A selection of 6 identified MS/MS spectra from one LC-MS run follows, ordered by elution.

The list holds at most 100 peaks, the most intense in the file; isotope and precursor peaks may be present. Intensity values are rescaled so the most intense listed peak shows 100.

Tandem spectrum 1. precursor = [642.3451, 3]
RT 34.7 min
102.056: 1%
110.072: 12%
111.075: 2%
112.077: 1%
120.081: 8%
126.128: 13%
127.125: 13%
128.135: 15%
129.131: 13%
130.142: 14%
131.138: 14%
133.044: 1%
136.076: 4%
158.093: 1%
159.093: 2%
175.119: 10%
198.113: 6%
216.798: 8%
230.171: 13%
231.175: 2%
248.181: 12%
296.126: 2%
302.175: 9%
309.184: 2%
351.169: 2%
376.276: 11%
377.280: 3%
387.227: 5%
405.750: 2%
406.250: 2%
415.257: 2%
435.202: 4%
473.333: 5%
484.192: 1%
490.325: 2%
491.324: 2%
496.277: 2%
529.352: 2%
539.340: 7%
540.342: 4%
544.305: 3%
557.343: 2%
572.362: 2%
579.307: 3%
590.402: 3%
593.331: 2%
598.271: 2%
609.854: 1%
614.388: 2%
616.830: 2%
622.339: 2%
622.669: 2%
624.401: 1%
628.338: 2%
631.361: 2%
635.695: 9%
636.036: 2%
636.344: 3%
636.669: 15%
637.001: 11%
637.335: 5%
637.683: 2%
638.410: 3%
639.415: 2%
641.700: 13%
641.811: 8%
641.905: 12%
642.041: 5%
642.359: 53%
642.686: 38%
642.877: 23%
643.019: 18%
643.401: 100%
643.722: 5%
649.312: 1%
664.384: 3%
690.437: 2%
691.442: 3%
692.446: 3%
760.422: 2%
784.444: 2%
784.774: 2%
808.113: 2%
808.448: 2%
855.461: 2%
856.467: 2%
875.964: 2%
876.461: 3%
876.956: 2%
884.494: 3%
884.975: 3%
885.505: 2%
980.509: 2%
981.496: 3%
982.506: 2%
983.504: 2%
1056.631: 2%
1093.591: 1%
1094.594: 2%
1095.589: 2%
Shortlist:
1. [TMT6plex]-RIESLIDRDYMER, probability 0.90
Elemental formula: C79[13C]4H138N23[15N]O26S; Matched intensity: 27%
Explained peaks: {"175.12": "y1 +R", "435.20": "y3 +ME", "598.27": "y4 +Y", "649.31": "y10++", "1056.63": "b7", "664.38": "b9++ +RD", "875.96": "b12++ +YME", "158.09": "y1-NH3", "484.19": "y7-NH3++", "405.75": "b5-H2O++", "636.34": "parent-H2O+++", "636.67": "parent-NH3+++", "102.06": "immonium E", "136.08": "immonium Y", "230.17": "cleaved tag", "126.13": "tag reporter", "127.13": "tag reporter", "128.14": "tag reporter", "129.13": "tag reporter", "130.14": "tag reporter", "131.14": "tag reporter", "231.18": "cleaved tag iso1", "406.25": "b5-H2O++ iso1", "637.00": "parent-NH3+++ iso1", "637.34": "parent-NH3+++ iso2", "876.46": "b12++ iso1", "876.96": "b12++ iso2"}

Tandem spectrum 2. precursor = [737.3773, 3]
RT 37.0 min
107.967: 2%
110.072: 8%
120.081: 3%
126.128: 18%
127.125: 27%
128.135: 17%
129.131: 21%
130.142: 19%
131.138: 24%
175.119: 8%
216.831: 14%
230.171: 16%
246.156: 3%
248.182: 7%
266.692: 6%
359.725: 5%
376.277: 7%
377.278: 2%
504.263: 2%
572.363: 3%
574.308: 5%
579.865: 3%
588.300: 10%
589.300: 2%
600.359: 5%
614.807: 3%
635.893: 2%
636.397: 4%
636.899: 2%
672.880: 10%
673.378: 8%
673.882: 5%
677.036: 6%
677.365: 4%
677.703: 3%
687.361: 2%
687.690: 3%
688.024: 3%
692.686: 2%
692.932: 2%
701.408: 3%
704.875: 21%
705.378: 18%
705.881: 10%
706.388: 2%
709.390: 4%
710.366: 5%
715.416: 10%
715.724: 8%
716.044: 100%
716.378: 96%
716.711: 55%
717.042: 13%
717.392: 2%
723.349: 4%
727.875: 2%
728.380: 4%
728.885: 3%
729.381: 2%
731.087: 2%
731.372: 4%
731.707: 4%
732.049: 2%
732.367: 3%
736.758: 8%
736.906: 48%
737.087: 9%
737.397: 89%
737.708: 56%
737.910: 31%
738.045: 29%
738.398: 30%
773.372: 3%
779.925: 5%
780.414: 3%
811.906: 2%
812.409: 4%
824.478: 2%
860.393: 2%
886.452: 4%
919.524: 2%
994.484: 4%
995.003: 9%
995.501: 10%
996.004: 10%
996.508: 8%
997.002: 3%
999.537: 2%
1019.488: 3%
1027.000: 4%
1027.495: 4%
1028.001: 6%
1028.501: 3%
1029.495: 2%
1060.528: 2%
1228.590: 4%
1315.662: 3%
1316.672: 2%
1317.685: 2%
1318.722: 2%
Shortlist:
1. [TMT6plex]-GWDQGLLGM[Oxidation]C[Carbamidomethyl]EGEK[TMT6plex]R, probability 0.90
Elemental formula: C88[13C]8H154N24[15N]2O29S2; Matched intensity: 43%
Explained peaks: {"175.12": "y1 +R", "266.69": "y2++ +K[TMT6plex]", "359.73": "y4++ +GE", "504.26": "y6++ +C[Carbamidomethyl]E", "811.91": "y12++", "588.30": "b3 +[TMT6plex]-GWD", "773.37": "b5 +QG", "886.45": "b6 +L", "999.54": "b7 +L", "701.41": "y4-NH3", "710.37": "y10-H2O++", "716.04": "parent-CH4SO+++", "731.37": "parent-H2O+++", "230.17": "cleaved tag", "126.13": "tag reporter", "127.13": "tag reporter", "128.14": "tag reporter", "129.13": "tag reporter", "130.14": "tag reporter", "131.14": "tag reporter", "589.30": "b3 iso1", "716.38": "parent-CH4SO+++ iso1", "716.71": "parent-CH4SO+++ iso2", "717.04": "parent-CH4SO+++ iso3", "731.71": "parent-H2O+++ iso1", "812.41": "y12++ iso1"}

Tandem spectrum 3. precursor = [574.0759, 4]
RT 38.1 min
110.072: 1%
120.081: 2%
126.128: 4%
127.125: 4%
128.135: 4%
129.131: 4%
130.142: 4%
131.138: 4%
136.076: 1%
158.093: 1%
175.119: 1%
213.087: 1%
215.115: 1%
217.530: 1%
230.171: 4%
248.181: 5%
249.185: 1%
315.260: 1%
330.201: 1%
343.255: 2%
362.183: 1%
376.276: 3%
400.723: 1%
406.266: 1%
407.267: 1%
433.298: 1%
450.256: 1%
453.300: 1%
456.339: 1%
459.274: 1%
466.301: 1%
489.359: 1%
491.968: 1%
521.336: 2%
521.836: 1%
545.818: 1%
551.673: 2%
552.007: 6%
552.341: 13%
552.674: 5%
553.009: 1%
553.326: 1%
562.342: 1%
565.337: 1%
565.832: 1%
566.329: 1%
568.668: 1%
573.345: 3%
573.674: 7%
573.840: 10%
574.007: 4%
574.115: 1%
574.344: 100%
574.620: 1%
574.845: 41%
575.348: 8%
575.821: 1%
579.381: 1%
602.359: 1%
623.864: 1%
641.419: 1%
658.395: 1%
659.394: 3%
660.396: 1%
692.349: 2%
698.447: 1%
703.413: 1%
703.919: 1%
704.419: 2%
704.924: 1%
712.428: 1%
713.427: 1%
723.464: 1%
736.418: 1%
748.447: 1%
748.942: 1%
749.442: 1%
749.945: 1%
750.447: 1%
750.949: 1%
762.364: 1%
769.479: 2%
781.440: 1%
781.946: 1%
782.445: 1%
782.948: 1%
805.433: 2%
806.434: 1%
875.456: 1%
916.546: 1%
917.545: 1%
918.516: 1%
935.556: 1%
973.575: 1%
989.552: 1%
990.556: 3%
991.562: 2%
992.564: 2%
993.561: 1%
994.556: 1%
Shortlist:
1. [TMT6plex]-HVLPTSAPDVTSSLPEGK[TMT6plex], probability 0.90
Elemental formula: C96[13C]8H171N23[15N]2O32; Matched intensity: 14%; Protein: Myosin phosphatase Rho-interacting protein (Mprip, Q9ERE6); Location: 485-502
Explained peaks: {"376.28": "y1 +K[TMT6plex]", "433.30": "y2 +G", "562.34": "y3 +E", "659.39": "y4 +P", "330.20": "y4++", "466.30": "b2 +[TMT6plex]-HV", "579.38": "b3 +L", "935.56": "b7", "623.86": "b10++ +PDV", "459.27": "b7-H2O++", "110.07": "immonium H", "230.17": "cleaved tag", "126.13": "tag reporter", "127.13": "tag reporter", "128.14": "tag reporter", "129.13": "tag reporter", "130.14": "tag reporter", "131.14": "tag reporter", "660.40": "y4 iso1"}

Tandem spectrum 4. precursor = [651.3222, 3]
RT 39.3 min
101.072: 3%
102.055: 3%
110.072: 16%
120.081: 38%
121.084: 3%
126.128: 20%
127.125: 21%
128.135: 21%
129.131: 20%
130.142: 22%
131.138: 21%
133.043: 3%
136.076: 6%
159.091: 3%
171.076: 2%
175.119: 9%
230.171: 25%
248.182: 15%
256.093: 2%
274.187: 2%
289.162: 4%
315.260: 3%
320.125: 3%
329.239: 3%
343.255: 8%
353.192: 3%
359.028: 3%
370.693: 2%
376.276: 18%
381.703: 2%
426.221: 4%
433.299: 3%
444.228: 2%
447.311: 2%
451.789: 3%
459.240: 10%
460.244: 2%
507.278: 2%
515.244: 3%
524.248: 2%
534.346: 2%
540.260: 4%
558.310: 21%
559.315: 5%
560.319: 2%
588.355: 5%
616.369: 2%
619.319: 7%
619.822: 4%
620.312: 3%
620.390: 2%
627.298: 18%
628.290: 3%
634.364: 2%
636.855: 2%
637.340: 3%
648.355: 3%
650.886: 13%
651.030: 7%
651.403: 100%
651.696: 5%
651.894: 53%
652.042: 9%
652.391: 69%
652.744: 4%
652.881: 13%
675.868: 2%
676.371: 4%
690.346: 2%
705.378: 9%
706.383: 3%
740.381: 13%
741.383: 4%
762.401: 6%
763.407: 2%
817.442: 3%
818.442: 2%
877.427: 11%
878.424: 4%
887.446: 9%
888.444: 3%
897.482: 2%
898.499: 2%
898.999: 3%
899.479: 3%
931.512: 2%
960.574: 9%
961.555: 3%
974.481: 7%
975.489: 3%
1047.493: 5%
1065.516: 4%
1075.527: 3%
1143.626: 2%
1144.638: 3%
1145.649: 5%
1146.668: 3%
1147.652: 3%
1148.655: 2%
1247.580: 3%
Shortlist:
1. [TMT6plex]-GGDVFGDTSFLSNHGGR, probability 0.99
Elemental formula: C81[13C]4H127N24[15N]O28; Matched intensity: 45%; Protein: Cdc42 effector protein 1 (Cdc42ep1, A1A5P0); Location: 54-70
Explained peaks: {"175.12": "y1 +R", "289.16": "y3 +GG", "426.22": "y4 +H", "540.26": "y5 +N", "627.30": "y6 +S", "740.38": "y7 +L", "370.69": "y7++", "887.45": "y8 +F", "444.23": "y8++", "974.48": "y9 +S", "1075.53": "y10 +T", "1247.58": "y12 +GD", "459.24": "b3 +[TMT6plex]-GGD", "558.31": "b4 +V", "705.38": "b5 +F", "762.40": "b6 +G", "877.43": "b7 +D", "1065.52": "b9 +TS", "1047.49": "b9-H2O", "320.13": "int. FGD", "110.07": "immonium H", "120.08": "immonium F", "230.17": "cleaved tag", "126.13": "tag reporter", "127.13": "tag reporter", "128.14": "tag reporter", "129.13": "tag reporter", "130.14": "tag reporter", "131.14": "tag reporter", "121.08": "immonium F iso1", "460.24": "b3 iso1", "559.32": "b4 iso1", "560.32": "b4 iso2", "706.38": "b5 iso1", "741.38": "y7 iso1", "763.41": "b6 iso1", "878.42": "b7 iso1", "888.44": "y8 iso1", "975.49": "y9 iso1"}

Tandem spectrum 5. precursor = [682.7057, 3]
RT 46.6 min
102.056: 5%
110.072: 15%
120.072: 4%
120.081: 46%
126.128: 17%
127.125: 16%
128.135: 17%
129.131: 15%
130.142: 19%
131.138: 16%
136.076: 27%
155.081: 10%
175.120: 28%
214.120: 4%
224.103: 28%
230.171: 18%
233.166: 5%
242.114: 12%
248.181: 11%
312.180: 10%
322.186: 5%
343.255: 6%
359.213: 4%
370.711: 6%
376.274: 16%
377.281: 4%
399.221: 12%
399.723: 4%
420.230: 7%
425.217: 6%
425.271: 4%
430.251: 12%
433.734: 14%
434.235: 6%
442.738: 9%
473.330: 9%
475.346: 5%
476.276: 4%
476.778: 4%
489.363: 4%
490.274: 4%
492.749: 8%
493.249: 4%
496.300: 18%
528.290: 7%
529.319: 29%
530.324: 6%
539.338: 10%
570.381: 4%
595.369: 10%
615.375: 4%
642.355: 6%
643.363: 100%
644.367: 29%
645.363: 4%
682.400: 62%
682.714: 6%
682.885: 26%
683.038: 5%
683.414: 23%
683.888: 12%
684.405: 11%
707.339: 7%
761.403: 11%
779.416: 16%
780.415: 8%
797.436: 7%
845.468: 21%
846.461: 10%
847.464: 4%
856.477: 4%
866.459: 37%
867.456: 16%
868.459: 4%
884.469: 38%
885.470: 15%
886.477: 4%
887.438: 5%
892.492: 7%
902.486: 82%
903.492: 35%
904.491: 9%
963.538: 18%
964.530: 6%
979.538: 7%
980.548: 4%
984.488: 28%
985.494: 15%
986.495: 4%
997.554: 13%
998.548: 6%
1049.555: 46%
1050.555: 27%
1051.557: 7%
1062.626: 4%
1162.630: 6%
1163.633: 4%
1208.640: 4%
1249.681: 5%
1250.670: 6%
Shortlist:
1. [TMT6plex]-EAVNPGSLFGYSVALHR, probability 0.99
Elemental formula: C90[13C]4H145N24[15N]O26; Matched intensity: 65%; Protein: Integrin alpha 3 variant B (Itga3, I4DUB5); Location: 44-60
Explained peaks: {"175.12": "y1 +R", "312.18": "y2 +H", "496.30": "y4 +AL", "595.37": "y5 +V", "845.47": "y7 +YS", "902.49": "y8 +G", "1049.56": "y9 +F", "1162.63": "y10 +L", "1249.68": "y11 +S", "359.21": "b1 +[TMT6plex]-E", "430.25": "b2 +A", "529.32": "b3 +V", "643.36": "b4 +N", "797.44": "b6 +PG", "884.47": "b7 +S", "997.55": "b8 +L", "442.74": "y8-H2O++", "866.46": "b7-H2O", "979.54": "b8-H2O", "856.48": "a7", "155.08": "int. PG", "214.12": "int. VN", "224.10": "int. PGS-H2O", "242.11": "int. PGS", "322.19": "int. ALH", "102.06": "immonium E", "110.07": "immonium H", "120.08": "immonium F", "136.08": "immonium Y", "230.17": "cleaved tag", "126.13": "tag reporter", "127.13": "tag reporter", "128.14": "tag reporter", "129.13": "tag reporter", "130.14": "tag reporter", "131.14": "tag reporter", "530.32": "b3 iso1", "644.37": "b4 iso1", "867.46": "b7-H2O iso1", "868.46": "b7-H2O iso2", "885.47": "b7 iso1", "886.48": "b7 iso2", "903.49": "y8 iso1", "904.49": "y8 iso2", "980.55": "b8-H2O iso1", "1050.56": "y9 iso1", "1051.56": "y9 iso2", "1163.63": "y10 iso1"}

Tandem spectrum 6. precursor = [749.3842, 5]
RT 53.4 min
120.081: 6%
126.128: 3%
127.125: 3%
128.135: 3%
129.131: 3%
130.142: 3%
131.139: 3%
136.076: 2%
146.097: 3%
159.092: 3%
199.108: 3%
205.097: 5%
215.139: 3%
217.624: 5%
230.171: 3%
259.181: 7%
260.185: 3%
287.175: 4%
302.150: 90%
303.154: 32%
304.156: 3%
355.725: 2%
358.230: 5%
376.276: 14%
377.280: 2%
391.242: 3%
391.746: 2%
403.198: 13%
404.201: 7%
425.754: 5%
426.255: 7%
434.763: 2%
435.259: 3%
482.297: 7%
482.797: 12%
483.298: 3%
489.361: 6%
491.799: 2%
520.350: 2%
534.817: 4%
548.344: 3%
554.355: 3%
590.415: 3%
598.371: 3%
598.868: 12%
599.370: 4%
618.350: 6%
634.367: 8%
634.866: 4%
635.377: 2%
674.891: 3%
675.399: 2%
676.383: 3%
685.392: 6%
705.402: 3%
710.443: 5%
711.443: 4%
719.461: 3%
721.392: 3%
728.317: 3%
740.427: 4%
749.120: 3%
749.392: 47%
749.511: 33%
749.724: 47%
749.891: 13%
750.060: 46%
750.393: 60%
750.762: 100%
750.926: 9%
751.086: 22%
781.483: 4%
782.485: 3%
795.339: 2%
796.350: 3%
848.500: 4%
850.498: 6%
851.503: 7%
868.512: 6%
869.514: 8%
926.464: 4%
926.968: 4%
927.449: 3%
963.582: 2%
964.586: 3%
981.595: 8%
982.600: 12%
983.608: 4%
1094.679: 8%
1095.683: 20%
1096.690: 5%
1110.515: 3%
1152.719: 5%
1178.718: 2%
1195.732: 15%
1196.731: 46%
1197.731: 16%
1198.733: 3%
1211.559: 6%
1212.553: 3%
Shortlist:
1. [TMT6plex]-FK[TMT6plex]EPPAYGPMC[Carbamidomethyl]DILWSDPLEDFGNEK[TMT6plex], probability 0.90
Elemental formula: C163[13C]12H259N34[15N]3O49S2; Matched intensity: 7%; Protein: Protein phosphatase 3 catalytic subunit alpha (Ppp3ca, P63329); Location: 218-243
Explained peaks: {"376.28": "y1 +K[TMT6plex]", "676.38": "y4 +GNE", "674.89": "b8++", "926.46": "b12++", "120.08": "immonium F", "136.08": "immonium Y", "159.09": "immonium W", "230.17": "cleaved tag", "126.13": "tag reporter", "127.13": "tag reporter", "128.14": "tag reporter", "129.13": "tag reporter", "130.14": "tag reporter", "131.14": "tag reporter", "377.28": "y1 iso1", "675.40": "b8++ iso1", "926.97": "b12++ iso1"}

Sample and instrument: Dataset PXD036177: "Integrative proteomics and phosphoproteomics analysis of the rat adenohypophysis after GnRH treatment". Sampled organism(s): Rattus norvegicus. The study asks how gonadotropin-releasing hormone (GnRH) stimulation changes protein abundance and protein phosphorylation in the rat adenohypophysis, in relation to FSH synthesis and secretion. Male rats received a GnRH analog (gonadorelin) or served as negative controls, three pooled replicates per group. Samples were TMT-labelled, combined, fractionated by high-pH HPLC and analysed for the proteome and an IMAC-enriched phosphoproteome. Conditions of this sample: material: adenohypophysis; multiplexed conditions: negative control and GnRH (gonadorelin) treated. Digestion enzyme: trypsin. Fragmentation by HCD; spectra measured on Q Exactive HF.